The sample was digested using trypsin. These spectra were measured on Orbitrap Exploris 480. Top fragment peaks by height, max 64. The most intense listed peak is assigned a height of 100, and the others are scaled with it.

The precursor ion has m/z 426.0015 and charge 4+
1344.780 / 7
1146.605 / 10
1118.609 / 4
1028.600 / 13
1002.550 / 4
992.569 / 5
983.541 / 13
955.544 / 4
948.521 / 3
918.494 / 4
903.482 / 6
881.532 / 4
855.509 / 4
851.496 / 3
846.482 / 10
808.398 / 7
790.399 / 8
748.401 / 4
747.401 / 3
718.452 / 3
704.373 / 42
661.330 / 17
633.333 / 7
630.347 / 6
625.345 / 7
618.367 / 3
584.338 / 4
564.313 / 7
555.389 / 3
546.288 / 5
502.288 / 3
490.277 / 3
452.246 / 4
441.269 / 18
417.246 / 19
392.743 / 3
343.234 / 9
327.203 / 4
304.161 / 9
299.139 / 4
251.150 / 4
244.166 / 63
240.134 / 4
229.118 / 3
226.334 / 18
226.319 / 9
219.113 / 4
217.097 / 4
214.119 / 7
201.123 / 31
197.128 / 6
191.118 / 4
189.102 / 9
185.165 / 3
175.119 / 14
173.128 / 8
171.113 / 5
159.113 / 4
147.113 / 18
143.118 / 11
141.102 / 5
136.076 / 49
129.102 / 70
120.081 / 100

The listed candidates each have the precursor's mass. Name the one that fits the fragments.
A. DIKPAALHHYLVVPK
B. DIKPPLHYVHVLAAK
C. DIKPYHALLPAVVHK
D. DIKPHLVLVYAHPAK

Select A (DIKPAALHHYLVVPK).

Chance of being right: 99%
Ion assignments:
m/z 129.102: y1-H2O
m/z 136.076: imm. Y
m/z 147.113: y1
m/z 201.123: a2
m/z 229.118: b2
m/z 240.134: int. PAA
m/z 244.166: y2
m/z 343.234: y3
m/z 490.277: int. PAALH
m/z 555.389: y5
m/z 630.347: b11++
m/z 718.452: y6
m/z 846.482: b8
m/z 855.509: y7
m/z 955.544: a9
m/z 983.541: b9
m/z 992.569: y8
m/z 1118.609: a10
m/z 1146.605: b10
m/z 1344.780: y12